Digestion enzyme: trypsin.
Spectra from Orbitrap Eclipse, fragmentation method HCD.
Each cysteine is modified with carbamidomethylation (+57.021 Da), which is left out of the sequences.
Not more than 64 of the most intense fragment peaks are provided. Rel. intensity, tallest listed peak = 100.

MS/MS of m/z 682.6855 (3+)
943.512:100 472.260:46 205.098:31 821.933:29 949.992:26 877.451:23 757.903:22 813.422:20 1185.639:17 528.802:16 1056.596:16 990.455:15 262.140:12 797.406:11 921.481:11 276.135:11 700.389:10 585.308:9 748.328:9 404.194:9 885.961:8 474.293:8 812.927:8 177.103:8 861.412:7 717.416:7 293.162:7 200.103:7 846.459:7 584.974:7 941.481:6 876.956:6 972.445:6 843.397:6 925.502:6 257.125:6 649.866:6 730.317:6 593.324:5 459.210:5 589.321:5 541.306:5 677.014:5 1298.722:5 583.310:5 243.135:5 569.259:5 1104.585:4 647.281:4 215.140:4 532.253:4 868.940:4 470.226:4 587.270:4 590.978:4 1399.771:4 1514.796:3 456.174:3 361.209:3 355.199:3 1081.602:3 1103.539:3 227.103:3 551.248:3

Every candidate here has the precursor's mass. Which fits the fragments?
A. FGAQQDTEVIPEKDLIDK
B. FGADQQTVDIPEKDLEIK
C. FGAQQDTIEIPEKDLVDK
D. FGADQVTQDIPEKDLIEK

C; FGAQQDTIEIPEKDLVDK. Matched b and y fragment ions: 17 for A, 11 for B, 31 for C and 5 for D.

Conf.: firm
Fragment ions: 943.512 [y8], 472.260 [y8++], 205.098 [b2], 821.933 [y14++], 949.992 [y17++], 877.451 [y15-NH3++], 757.903 [y13++], 813.422 [y14-NH3++], 1185.639 [y10], 528.802 [y9++], 1056.596 [y9], 990.455 [b9], 262.140 [y2], 921.481 [y16++], 276.135 [b3], 700.389 [y12++], 748.328 [b7], 404.194 [b4], 885.961 [y15++], 474.293 [y4], 812.927 [y14-H2O++], 177.103 [a2], 861.412 [b8], 717.416 [y6], 200.103 [internal-AQ], 846.459 [y7], 876.956 [y15-H2O++], 972.445 [b9-H2O], 843.397 [b8-H2O], 925.502 [y8-H2O], 257.125 [internal-QQ], 649.866 [y11++], 730.317 [b7-H2O], 593.324 [y10++], 459.210 [internal-DTIE], 589.321 [y5], 677.014 [precursor-NH3+++], 1298.722 [y11], 583.310 [internal-PEKDL], 243.135 [internal-IE], 647.281 [b6], 215.140 [internal-TI], 532.253 [b5], 470.226 [internal-PEKD], 590.978 [y15+++], 1399.771 [y12], 1514.796 [y13], 361.209 [y3], 355.199 [internal-PEK], 1103.539 [b10], 227.103 [internal-PE]